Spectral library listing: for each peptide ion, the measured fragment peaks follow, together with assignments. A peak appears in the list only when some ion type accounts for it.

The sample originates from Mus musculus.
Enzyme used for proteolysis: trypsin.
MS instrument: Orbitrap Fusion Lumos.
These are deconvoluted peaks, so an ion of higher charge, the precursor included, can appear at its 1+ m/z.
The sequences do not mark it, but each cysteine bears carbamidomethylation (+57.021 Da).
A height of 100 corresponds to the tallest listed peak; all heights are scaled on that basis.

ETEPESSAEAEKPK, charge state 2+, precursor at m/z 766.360
```
129.102: 4 <y1-H2O+>
213.087: 14 <b2-H2O+>
226.155: 3 <y2-H2O+>
231.097: 3 <b2+>
244.165: 12 <y2+>
296.125: 4 <internal-PES-H2O>
314.136: 4 <internal-PES>
342.131: 6 <b3-H2O+>
355.196: 4 <internal-EKP>
372.261: 6 <y3+>
572.340: 4 <y5+>
577.787: 5 <y11-H2O++>
601.250: 3 <internal-PESSAE>
701.384: 4 <y6+>
757.355: 5 <parent-H2O++>
772.424: 7 <y7+>
859.452: 9 <y8+>
946.485: 28 <y9+>
1075.526: 8 <y10+>
1172.580: 100 <y11+>
1283.620: 9 <y12-H2O+>
```
Match probability: 0.99

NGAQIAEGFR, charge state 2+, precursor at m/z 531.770
```
120.081: 27 <immonium F>
158.092: 21 <y1-NH3+>
172.071: 32 <b2+>
175.119: 100 <y1+>
226.083: 16 <b3-NH3+>
243.109: 34 <b3+>
305.162: 16 <y2-NH3+>
322.188: 12 <y2+>
379.210: 29 <y3+>
508.253: 20 <y4+>
579.289: 100 <y5+>
692.373: 78 <y6+>
803.408: 19 <y7-NH3+>
820.431: 75 <y7+>
891.464: 13 <y8+>
```
Match probability: 0.99

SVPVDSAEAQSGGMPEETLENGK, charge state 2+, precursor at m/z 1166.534
```
159.112: 4 <a2+>
169.133: 11 <internal-VP-CO>
197.128: 8 <internal-VP>
204.133: 5 <y2+>
284.160: 3 <b3+>
312.156: 39 <internal-PVD>
318.178: 10 <y3+>
356.146: 4 <internal-PEE>
399.188: 11 <internal-PVDS>
403.147: 4 <internal-DSAE>
429.210: 5 <y4-H2O+>
447.220: 13 <y4+>
457.193: 5 <internal-PEET>
470.226: 7 <internal-PVDSA>
560.306: 10 <y5+>
599.268: 23 <internal-PVDSAE>
638.313: 3 <b7-H2O+>
661.352: 18 <y6+>
699.323: 4 <internal-PEETLE>
767.350: 3 <b8-H2O+>
790.395: 14 <y7+>
838.395: 4 <b9-H2O+>
998.477: 5 <y9-H2O+>
999.460: 20 <y9-NH3+>
1016.490: 100 <y9+>
1147.530: 10 <y10+>
1204.549: 13 <y11+>
1244.553: 3 <y12-NH3+>
1261.573: 33 <y12+>
1330.591: 7 <y13-H2O+>
1348.606: 49 <y13+>
1458.661: 3 <y14-H2O+>
1459.639: 24 <y14-NH3+>
1476.662: 15 <y14+>
1547.704: 32 <y15+>
1676.741: 19 <y16+>
1747.782: 7 <y17+>
1949.845: 7 <y19+>
2127.935: 9 <y21-H2O+>
2145.964: 21 <y21+>
```
Match probability: 0.99

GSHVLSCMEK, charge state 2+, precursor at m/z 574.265
```
110.071: 33 <immonium H>
129.102: 32 <y1-H2O+>
130.086: 16 <y1-NH3+>
133.043: 7 <immonium C(cam)>
147.113: 28 <y1+>
209.140: 24 <internal-HV-CO>
213.160: 7 <internal-VL>
225.097: 7 <internal-SH>
237.135: 16 <internal-HV>
248.071: 7 <internal-SC>
258.145: 18 <y2-H2O+>
264.109: 28 <b3-H2O+>
276.156: 16 <y2+>
282.120: 96 <b3+>
343.144: 7 <internal-LSC-H2O>
353.194: 17 <a4+>
361.154: 8 <internal-LSC>
381.189: 39 <b4+>
407.197: 17 <y3+>
494.272: 9 <b5+>
567.228: 17 <y4+>
581.305: 7 <b6+>
654.260: 47 <y5+>
723.326: 7 <b7-H2O+>
741.337: 10 <b7+>
749.334: 7 <y6-H2O+>
767.343: 100 <y6+>
866.411: 83 <y7+>
1003.472: 48 <y8+>
```
Match probability: 0.99

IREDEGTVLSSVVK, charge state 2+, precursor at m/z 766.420
```
129.102: 22 <y1-H2O+>
130.086: 12 <y1-NH3+>
147.113: 35 <y1+>
246.183: 62 <y2+>
345.252: 16 <y3+>
441.727: 27 <b8-H2O++>
450.734: 20 <b8++>
507.274: 20 <b9++>
514.269: 19 <b4+>
519.313: 24 <y5+>
541.781: 25 <b10-H2O++>
550.792: 19 <b10++>
585.294: 27 <b11-H2O++>
643.311: 16 <b5+>
801.387: 42 <b7+>
900.452: 80 <b8+>
1013.537: 28 <b9+>
1100.581: 20 <b10+>
1159.612: 16 <a11+>
1169.592: 48 <b11-H2O+>
1170.571: 15 <b11-NH3+>
1187.605: 50 <b11+>
1258.679: 47 <a12+>
1286.673: 100 <b12+>
1357.753: 33 <a13+>
1385.737: 56 <b13+>
```
Match probability: 0.99